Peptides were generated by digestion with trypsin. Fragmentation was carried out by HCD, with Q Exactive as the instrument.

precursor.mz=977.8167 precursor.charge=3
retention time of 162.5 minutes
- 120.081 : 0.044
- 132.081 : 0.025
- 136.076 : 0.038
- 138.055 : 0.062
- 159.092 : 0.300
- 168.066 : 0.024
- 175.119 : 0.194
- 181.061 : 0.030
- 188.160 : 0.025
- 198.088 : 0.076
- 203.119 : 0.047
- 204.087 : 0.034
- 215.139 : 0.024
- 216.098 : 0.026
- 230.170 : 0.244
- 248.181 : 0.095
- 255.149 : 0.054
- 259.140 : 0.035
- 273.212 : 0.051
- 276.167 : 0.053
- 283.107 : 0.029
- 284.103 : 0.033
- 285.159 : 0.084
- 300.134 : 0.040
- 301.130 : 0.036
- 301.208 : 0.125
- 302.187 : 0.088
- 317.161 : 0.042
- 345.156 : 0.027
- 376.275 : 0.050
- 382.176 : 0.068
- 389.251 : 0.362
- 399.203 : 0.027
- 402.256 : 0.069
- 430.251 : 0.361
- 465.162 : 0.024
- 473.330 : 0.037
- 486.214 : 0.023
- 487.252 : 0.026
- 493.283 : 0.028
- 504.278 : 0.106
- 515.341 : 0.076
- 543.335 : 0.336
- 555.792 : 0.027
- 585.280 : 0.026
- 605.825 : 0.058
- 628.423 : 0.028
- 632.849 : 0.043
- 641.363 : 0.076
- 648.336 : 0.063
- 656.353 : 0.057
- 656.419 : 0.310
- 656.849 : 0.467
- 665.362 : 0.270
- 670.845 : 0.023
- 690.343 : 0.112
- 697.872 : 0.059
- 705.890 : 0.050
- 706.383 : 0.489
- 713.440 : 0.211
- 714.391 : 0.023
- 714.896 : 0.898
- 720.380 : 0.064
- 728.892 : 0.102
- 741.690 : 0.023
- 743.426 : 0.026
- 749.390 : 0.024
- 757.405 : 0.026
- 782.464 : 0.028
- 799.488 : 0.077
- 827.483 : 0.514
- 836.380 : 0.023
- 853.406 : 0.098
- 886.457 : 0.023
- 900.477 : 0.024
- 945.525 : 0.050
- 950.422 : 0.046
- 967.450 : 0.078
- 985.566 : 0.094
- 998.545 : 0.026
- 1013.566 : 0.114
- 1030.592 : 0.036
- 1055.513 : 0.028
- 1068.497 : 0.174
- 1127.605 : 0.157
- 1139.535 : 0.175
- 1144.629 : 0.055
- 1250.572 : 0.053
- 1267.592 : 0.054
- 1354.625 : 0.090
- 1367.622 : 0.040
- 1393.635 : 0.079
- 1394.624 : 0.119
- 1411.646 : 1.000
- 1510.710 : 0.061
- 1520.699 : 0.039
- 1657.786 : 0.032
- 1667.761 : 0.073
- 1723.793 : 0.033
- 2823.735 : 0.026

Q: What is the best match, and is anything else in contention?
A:
- [+229.1629]-AEILGNWNM[+15.9949]FVGSQATNYGEDLTR, probability 0.90

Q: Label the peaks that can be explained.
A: {"F immonium": 120.08, "Y immonium": 136.08, "W immonium": 159.09, "y1": 175.12, "int SQ-H2O": 198.09, "int LT": 215.14, "int SQ": 216.10, "whole tag": 230.17, "y2-NH3": 259.14, "a1": 273.21, "y2": 276.17, "int NW": 301.13, "b1": 301.21, "y5++": 317.16, "y3": 389.25, "a2": 402.26, "b2": 430.25, "int YGED": 465.16, "y4-NH3": 487.25, "y4": 504.28, "a3": 515.34, "b3": 543.34, "a4": 628.42, "b4": 656.42, "y6": 690.34, "b5": 713.44, "a6": 799.49, "b6": 827.48, "y7-NH3": 836.38, "y7": 853.41, "y8-NH3": 950.42, "y8": 967.45, "a7": 985.57, "b7": 1013.57, "y9": 1068.50, "b8": 1127.61, "y10": 1139.54, "y11-NH3": 1250.57, "y11": 1267.59, "y12": 1354.63, "y13-H2O": 1393.64, "y13-NH3": 1394.62, "y13": 1411.65, "y14": 1510.71, "y15": 1657.79}

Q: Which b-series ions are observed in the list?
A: b1, b2, b3, b4, b5, b6, b7 and b8.

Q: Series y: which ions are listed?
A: y1, y2, y3, y4, y5, y6, y7, y8, y9, y10, y11, y12, y13, y14 and y15.

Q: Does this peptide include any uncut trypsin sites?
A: None were missed.

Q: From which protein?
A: Reticulocalbin-3 (RCN3, Q96D15), residues 300 to 323.